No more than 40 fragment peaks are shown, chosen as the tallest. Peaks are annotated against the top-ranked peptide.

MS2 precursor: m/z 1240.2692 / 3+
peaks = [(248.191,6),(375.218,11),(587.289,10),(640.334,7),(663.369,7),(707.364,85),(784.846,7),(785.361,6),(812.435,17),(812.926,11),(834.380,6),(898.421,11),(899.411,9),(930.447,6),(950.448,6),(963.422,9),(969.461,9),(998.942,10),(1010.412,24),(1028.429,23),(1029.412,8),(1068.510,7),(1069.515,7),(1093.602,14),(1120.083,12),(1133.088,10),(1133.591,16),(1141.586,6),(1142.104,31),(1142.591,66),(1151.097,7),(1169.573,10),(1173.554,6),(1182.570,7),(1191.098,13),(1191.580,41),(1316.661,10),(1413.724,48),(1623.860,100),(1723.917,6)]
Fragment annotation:
y15	1623.860
y13^2	707.364
y13	1413.724
b8-H2O	1010.412
b8	1028.429
y15^2	812.435
y3	375.218
b17^2	998.942
y12	1316.661
b5-H3PO4	587.289
b16^2	963.422
internal PSEQVV	640.334
b13^2	784.846
b14^2	834.380
b8-H3PO4	930.447
Best hit: ER(+6)PES(ph)PM(ox)VPSEQVVEEAVPLPPQALTTSQDGHR(+6)
Posterior probability: 0.90
PTMs: a heavy SILAC label on R2, phosphorylation on S5, oxidation on M7 and a heavy SILAC label on R33
Elemental formula: C142[13C]12H249N44O58PS
Precursor mass error: +2.9 ppm
Matched intensity: 53%
Bonds covered: 9 of 32
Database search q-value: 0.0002
Protein match: FK506-binding protein 15 (FKBP15, Q5T1M5)
Position in protein: 975-1007

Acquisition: Source organism: Homo sapiens. The study asks why CD22BBz CAR T-cells respond poorly to antigen-low leukemia, using SILAC phosphoproteomics. CD22BBz CAR Jurkat cells were co-incubated for 15 minutes with NALM6 cells expressing wild-type or low CD22. Heavy and light CAR-Jurkat cells were mixed per replicate, with label-flip in two of four replicates. Sample details: strain: Jurkat (CD22BBz CAR clone) co-incubated with NALM6; material: cells; time: 15 min co-incubation; extract: phosphopeptides (TiO2 and Fe-NTA enrichment); fraction: high pH fraction 11. Protease used: trypsin. Instrument used: Q Exactive HF-X. Fragmentation used: HCD.